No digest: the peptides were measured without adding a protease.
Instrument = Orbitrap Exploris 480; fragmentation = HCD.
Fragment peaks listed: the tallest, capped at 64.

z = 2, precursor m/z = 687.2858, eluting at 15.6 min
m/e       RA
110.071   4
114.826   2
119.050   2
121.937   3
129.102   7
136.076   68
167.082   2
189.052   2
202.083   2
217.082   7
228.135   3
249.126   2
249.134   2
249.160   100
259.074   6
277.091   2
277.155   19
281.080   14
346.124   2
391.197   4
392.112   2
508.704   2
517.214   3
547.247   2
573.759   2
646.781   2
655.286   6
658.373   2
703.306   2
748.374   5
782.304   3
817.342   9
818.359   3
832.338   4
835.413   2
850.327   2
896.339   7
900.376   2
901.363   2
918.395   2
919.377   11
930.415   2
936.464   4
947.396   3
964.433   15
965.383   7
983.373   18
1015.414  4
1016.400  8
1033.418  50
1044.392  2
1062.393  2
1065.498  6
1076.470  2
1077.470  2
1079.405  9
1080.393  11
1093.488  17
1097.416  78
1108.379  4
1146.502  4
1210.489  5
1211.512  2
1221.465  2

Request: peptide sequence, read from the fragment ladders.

The neutral mass is 1372.557 Da for the 2+ precursor at m/z 687.2858.

y series, C-terminal end first, starting from the mass of water plus a proton (19.018):
y2 281.080: +262.062 = a gap consistent with D + M(+15.99), or M + M
y? 782.304: +501.224 = a gap of unknown composition
y? 896.339: +114.035 = N
y? 983.373: +87.034 = S
y? 1097.416: +114.043 = N
y? 1210.489: +113.073 = L/I
Step from the last y ion to MH+: 163.08 = Y

We read the b series from the N-terminus, starting from a proton (1.007):
b2 277.155: +276.148 = a gap consistent with L/I + Y
b3 391.197: +114.042 = N
b? 748.374: +357.177 = a gap of unknown composition
b? 835.413: +87.039 = S
b? 1093.488: +258.075 = a gap consistent with E + E
Going from the last b ion to the whole peptide (MH+ minus water): 262.07 = a gap consistent with D + M(+15.99), or M + M

b 748.374 plus y 782.304 differs from the neutral mass plus two protons by 156.11 = R

So far the sequence reads YLNSNRS(258.075 Da)(262.062 Da), with masses in place of the unread parts. L is written for L/I.

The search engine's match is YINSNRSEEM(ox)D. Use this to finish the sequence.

EE accounts for the 258.075 gap (calc. 258.085).
M(ox)D accounts for the 262.062 gap (calc. 262.062).
Calculated mass 1372.557 Da; observed 1372.557 Da.

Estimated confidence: 99%
Annotated peaks: 136.076 [immonium Y]; 202.083 [internal-NS]; 217.082 [y2-64]; 228.135 [internal-IN]; 249.160 [a2]; 277.155 [b2]; 281.080 [y2]; 346.124 [y3-64]; 391.197 [b3]; 392.112 [y3-18]; 547.247 [b9^2]; 655.286 [precursor-64^2]; 748.374 [b6]; 782.304 [y6]; 832.338 [y7-64]; 835.413 [b7]; 896.339 [y7]; 919.377 [y8-64]; 983.373 [y8]; 1033.418 [y9-64]; 1065.498 [a9]; 1076.470 [b9-17]; 1077.470 [b9-17 isotope]; 1079.405 [y9-18]; 1080.393 [y9-17]; 1093.488 [b9]; 1097.416 [y9]; 1146.502 [y10-64]; 1210.489 [y10]